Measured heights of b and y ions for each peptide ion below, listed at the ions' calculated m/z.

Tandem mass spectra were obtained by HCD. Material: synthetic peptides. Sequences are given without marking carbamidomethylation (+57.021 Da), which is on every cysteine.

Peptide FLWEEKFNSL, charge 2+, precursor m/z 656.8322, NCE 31
(132.102) 18 y1
(219.134) 30 y2
(261.160) 55 b2
(447.239) 11 b3
(526.756) 8 y8(2+)
(576.282) 12 b4
(608.340) 33 y5
(737.383) 62 y6
(833.419) 5 b6
(866.425) 74 y7
(980.488) 6 b7
(1052.505) 100 y8
(1165.589) 6 y9

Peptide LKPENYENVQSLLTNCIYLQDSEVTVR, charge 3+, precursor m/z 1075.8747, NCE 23
(175.119) 30 y1
(242.186) 31 b2
(274.187) 18 y2
(375.235) 73 y3
(467.235) 5 y8(2+)
(468.282) 2 b4
(474.303) 26 y4
(523.777) 5 y9(2+)
(544.275) 1 b9(2+)
(582.325) 2 b5
(603.346) 12 y5
(605.309) 9 y10(2+)
(608.304) 5 b10(2+)
(651.820) 13 b11(2+)
(661.851) 5 y11(2+)
(690.378) 27 y6
(708.362) 14 b12(2+)
(741.867) 10 y12(2+)
(745.388) 3 b6
(764.904) 12 b13(2+)
(798.888) 10 y13(2+)
(805.405) 61 y7
(815.428) 14 b14(2+)
(849.412) 12 y14(2+)
(872.449) 13 b15(2+)
(874.430) 7 b7
(905.954) 9 y15(2+)
(933.464) 85 y8
(952.465) 35 b16(2+)
(962.496) 3 y16(2+)
(988.473) 4 b8
(1006.012) 4 y17(2+)
(1009.007) 22 b17(2+)
(1046.548) 70 y9
(1087.542) 14 b9
(1090.538) 19 b18(2+)
(1119.575) 1 y19(2+)
(1147.080) 12 b19(2+)
(1209.611) 100 y10
(1211.110) 10 b20(2+)
(1215.600) 11 b10
(1268.623) 5 b21(2+)
(1302.632) 6 b11
(1322.695) 27 y11
(1376.660) 4 b23(2+)
(1415.717) 12 b12
(1426.195) 5 b24(2+)
(1476.718) 2 b25(2+)
(1482.726) 14 y12
(1492.719) 8 y25(2+)
(1528.801) 12 b13
(1596.769) 13 y13
(1629.848) 5 b14
(1697.816) 14 y14
(1743.891) 2 b15
(1810.900) 5 y15
(1903.922) 1 b16

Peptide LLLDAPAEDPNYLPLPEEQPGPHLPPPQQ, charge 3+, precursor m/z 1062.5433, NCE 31
(147.076) 15 y1
(227.175) 17 b2
(372.188) 18 y3
(455.286) 6 b4
(469.241) 33 y4
(526.324) 10 b5
(566.293) 100 y5
(623.376) 3 b6
(775.884) 19 y14(2+)
(823.456) 5 b8
(880.952) 7 y16(2+)
(938.483) 15 b9
(1067.563) 22 y10
(1149.579) 16 b11
(1195.622) 27 y11
(1312.642) 14 b12
(1425.726) 8 b13
(1550.760) 20 y14
(1760.897) 13 y16

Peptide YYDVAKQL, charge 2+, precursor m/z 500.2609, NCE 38
(132.102) 31 y1
(260.160) 75 y2
(327.134) 40 b2
(388.255) 91 y3
(442.161) 100 b3
(459.293) 48 y4
(558.361) 18 y5
(673.388) 29 y6
(836.451) 9 y7
(868.420) 6 b7

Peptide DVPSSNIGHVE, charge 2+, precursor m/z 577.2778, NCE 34
(148.060) 25 y1
(215.103) 11 b2
(247.129) 10 y2
(312.155) 1 b3
(384.188) 13 y3
(441.209) 22 y4
(470.230) 100 y9(2+)
(554.293) 6 y5
(668.336) 6 y6
(755.368) 19 y7
(842.400) 25 y8
(939.453) 19 y9

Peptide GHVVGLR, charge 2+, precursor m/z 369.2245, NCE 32
(175.119) 100 y1
(195.088) 34 b2
(294.156) 6 b3
(340.714) 3 y6(2+)
(345.224) 5 y3
(444.293) 18 y4
(543.361) 28 y5

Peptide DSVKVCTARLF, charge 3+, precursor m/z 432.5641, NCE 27
(166.086) 14 y1
(203.066) 26 b2
(253.658) 1 y4(2+)
(265.153) 1 b5(2+)
(279.170) 3 y2
(302.135) 1 b3
(304.182) 2 y5(2+)
(345.168) 1 b6(2+)
(384.197) 6 y6(2+)
(430.230) 2 b4
(433.731) 2 y7(2+)
(435.271) 15 y3
(497.779) 100 y8(2+)
(506.309) 40 y4
(509.261) 3 b9(2+)
(529.298) 6 b5
(547.313) 89 y9(2+)
(565.803) 1 b10(2+)
(590.829) 27 y10(2+)
(607.356) 40 y5
(689.329) 2 b6
(767.387) 32 y6
(790.376) 1 b7
(866.455) 37 y7
(994.550) 2 y8

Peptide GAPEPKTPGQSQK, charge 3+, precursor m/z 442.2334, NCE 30
(129.066) 11 b2
(147.113) 5 y1
(322.672) 19 y6(2+)
(485.769) 100 y9(2+)
(547.283) 4 y5
(550.291) 7 y10(2+)
(598.817) 40 y11(2+)
(644.336) 23 y6
(745.384) 12 y7
(970.532) 12 y9

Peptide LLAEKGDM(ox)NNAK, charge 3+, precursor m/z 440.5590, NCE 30
(147.113) 22 y1
(218.150) 11 y2
(227.175) 22 b2
(332.193) 5 y3
(446.236) 4 y4
(447.211) 65 y8(2+)
(511.732) 17 y9(2+)
(547.251) 100 y10(2+)
(593.271) 10 y5
(603.793) 47 y11(2+)
(708.298) 9 y6
(765.320) 68 y7
(893.415) 21 y8
(1022.457) 5 y9